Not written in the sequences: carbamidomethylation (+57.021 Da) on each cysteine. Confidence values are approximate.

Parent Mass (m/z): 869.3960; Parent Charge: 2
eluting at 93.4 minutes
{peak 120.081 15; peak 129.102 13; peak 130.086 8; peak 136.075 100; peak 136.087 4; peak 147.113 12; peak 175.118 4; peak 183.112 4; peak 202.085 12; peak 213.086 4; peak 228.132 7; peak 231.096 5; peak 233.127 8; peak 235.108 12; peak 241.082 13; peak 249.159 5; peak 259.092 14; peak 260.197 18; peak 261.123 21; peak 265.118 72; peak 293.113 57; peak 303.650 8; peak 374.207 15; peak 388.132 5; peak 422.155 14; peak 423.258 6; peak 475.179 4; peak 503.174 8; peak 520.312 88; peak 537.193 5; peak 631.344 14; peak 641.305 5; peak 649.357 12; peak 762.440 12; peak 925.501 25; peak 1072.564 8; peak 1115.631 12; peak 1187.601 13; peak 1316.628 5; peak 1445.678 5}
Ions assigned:
147.113	y(1)+
260.197	y(2)+
423.258	y(3)+
520.312	y(4)+
649.357	y(5)+
762.440	y(6)+
925.501	y(7)+
1072.564	y(8)+
1187.601	y(9)+
1316.628	y(10)+
1445.678	y(11)+
293.113	b(2)+
422.155	b(3)+
129.102	y(1)-H2O+
130.086	y(1)-NH3+
631.344	y(5)-H2O+
265.118	a(2)+
231.096	internal EE-CO
233.127	internal PY-CO
241.082	internal EE-H2O
259.092	internal EE
261.123	internal PY
374.207	internal PYL
388.132	internal EEE
120.081	imm. F
136.075	imm. Y
Suggested sequence: YEEEN[Deamidated]FYLEPYLK
Estimated confidence: very high, 99%
Chemical formula: C83H112N14O27; Calculated monoisotopic mass: 1736.7821 Da; Mass error: -2.7 ppm; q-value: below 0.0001; Precursor neutral mass: 1736.777 Da; Stretches of unproven order: Y1-E2

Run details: The study's record names Caenorhabditis elegans and Homo sapiens. The digest was prepared with trypsin. Spectra from Q Exactive HF, fragmentation method HCD.